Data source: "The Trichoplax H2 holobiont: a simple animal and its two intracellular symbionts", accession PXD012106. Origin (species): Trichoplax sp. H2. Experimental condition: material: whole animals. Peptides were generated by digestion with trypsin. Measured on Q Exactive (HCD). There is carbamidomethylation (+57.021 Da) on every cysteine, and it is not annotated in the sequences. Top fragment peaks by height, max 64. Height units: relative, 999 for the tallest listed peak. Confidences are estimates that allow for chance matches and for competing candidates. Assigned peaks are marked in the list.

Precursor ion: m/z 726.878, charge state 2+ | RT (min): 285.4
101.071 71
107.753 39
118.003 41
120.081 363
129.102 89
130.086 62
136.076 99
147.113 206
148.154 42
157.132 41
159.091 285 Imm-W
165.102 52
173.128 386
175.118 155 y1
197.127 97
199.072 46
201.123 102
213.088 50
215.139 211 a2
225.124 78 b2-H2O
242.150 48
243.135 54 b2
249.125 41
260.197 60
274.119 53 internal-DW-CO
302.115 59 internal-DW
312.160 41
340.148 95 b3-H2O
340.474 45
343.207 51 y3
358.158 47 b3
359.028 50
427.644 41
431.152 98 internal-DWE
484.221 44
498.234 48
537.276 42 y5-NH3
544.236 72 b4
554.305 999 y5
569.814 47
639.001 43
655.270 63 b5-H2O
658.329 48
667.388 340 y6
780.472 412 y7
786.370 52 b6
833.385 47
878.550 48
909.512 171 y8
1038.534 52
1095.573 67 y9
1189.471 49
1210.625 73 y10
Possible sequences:
  ELDWELLPNPAR (99%)
PTMs: none
Formula: C66H101N17O20
Calculated monoisotopic mass: 1451.7409 Da
Intensity explained: 58%
Bonds covered: 8 of 11
Protein match: 26S proteasome non-ATPase regulatory subunit 1 (TRIADDRAFT_64198, B3S5N5)
Precursor neutral mass: 1451.741 Da
Stretches of unproven order: E1-L2, P8-N9, P10-A11